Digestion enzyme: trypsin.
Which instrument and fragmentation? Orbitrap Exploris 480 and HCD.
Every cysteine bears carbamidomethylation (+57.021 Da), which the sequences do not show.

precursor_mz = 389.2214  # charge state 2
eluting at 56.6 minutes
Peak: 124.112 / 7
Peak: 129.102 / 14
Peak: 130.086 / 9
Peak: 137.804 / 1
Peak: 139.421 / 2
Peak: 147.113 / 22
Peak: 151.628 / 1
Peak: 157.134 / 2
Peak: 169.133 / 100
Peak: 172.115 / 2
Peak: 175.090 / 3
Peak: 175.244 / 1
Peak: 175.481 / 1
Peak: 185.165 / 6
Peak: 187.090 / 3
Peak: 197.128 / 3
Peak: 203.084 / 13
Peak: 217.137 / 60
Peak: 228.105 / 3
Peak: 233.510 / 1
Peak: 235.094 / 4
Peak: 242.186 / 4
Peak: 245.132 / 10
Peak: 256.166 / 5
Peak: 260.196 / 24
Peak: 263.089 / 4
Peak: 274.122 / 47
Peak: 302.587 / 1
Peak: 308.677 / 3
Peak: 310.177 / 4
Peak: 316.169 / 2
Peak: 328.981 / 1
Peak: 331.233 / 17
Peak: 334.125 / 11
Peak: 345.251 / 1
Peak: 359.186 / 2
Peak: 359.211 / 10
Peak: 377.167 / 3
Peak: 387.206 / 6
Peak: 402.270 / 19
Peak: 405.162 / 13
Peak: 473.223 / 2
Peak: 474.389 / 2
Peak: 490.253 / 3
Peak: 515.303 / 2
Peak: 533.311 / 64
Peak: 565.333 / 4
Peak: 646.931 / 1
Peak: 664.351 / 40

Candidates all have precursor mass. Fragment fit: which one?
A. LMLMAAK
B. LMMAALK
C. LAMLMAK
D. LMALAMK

Choice B, LMMAALK. b and y ions with a match: 4 for A, 7 for B, 3 for C and 5 for D.

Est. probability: 99%
Peak assignments:
129.102,y1-H2O
130.086,y1-NH3
147.113,y1
175.090,MA-CO internal
203.084,MA internal
217.137,a2
235.094,MM-CO internal
242.186,y2-H2O
245.132,b2
256.166,AAL internal
260.196,y2
263.089,MM internal
274.122,MAA internal
331.233,y3
334.125,MMA internal
387.206,MAAL internal
402.270,y4
405.162,MMAA internal
533.311,y5
664.351,y6